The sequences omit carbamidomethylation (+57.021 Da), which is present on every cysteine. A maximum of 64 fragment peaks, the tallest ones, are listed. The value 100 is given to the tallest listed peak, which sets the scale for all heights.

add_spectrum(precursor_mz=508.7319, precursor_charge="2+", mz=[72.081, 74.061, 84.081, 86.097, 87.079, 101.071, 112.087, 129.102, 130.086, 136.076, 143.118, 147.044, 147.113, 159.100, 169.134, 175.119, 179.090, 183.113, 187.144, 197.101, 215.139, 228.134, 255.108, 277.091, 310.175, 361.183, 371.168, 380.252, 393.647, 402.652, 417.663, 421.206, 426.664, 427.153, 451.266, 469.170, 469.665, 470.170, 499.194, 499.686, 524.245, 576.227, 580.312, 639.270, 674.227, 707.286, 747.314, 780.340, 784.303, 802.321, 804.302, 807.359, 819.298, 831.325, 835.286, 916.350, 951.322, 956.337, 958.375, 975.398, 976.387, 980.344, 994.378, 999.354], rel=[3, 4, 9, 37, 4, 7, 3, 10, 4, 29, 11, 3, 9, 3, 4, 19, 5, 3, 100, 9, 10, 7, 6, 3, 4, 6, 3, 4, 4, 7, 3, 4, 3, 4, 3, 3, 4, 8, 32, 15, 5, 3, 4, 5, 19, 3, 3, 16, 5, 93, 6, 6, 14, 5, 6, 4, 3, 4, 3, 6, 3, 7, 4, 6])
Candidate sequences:
#1 TIPEDEYK with a sodium ion in place of a proton (+21.982 Da) (unlocalised), 0.90
Protein: ABC uptake transporter, substrate-binding protein (NVIE_024150, A0A060HND3)
Protein positions: 299-306
Species: Nitrososphaera viennensis
Precursor neutral mass: 1015.449 Da
Assignments: 147.113 is y1; 310.175 is y2; 576.227 is y4; 802.321 is y6; 215.139 is b2; 707.286 is b6; 129.102 is y1-H2O; 130.086 is y1-NH3; 421.206 is y3-H2O; 74.061 is a1; 187.144 is a2; 84.081 is imm. K-NH3; 86.097 is imm. L/I; 136.076 is imm. Y

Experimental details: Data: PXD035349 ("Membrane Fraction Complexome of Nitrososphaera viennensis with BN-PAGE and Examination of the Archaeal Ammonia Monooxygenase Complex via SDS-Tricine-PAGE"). Sampled organism(s): Nitrososphaera viennensis EN76. The sample: strain: EN76; material: membrane fraction; medium: freshwater medium with ammonium chloride and pyruvate; setting: continuous bioreactor culture; extract: n-dodecyl-beta-D-maltoside solubilised membrane proteins, gel bands. Proteins were digested with trypsin. Spectrometer: Q Exactive HF. Fragments with a clear isotope pattern were recalculated as singly charged ions.